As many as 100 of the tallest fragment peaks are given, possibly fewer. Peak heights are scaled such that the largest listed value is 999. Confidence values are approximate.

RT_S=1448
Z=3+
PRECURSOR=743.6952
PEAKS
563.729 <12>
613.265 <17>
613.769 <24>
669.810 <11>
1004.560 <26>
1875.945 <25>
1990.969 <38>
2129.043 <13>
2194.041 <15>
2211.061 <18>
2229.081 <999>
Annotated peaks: 2229.081 = p+, 1990.969 = y18+, 1004.560 = y9+, 1875.945 = y17+, 613.769 = b11++ isotope, 613.265 = b11++, 563.729 = b10++, 669.810 = b12++
Putative peptide: THDFEGTNSHVLVQTTDLSK (high, 90%)
Chemical formula: C95H149N27O35
Intensity explained: 96%
Stretches of unproven order: T1-H2, F4-H10, V13-K20

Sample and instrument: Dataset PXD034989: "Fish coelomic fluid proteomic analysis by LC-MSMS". Sample details: organism: Oncorhynchus mykiss. Protease: trypsin. Data were collected on timsTOF Pro.